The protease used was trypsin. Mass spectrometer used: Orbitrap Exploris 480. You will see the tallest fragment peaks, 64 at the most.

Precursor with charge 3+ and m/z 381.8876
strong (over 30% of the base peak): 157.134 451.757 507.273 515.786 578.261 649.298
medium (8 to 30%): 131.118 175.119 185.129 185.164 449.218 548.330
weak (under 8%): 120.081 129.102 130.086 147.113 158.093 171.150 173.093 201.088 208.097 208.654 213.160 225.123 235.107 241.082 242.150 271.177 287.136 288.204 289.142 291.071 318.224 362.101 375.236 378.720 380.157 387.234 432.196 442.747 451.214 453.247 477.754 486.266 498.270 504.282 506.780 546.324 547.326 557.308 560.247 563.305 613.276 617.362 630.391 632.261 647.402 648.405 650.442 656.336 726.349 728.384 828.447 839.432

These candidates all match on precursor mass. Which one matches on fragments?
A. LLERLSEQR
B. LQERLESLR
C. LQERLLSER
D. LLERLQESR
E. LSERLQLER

Answer: B

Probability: 99%
Annotation: y8^2 = 515.786 | y7^2 = 451.757 | y8-NH3^2 = 507.273 | y1 = 175.119 | y3 = 375.236 | y2 = 288.204 | y6^2 = 387.234 | y8-H2O^2 = 506.780 | y1-NH3 = 158.093 | y4-H2O = 486.266 | y2-NH3 = 271.177 | y7-H2O^2 = 442.747 | y5 = 617.362 | y4 = 504.282 | b2 = 242.150 | b2-NH3 = 225.123 | y6-NH3^2 = 378.720 | b7-NH3 = 839.432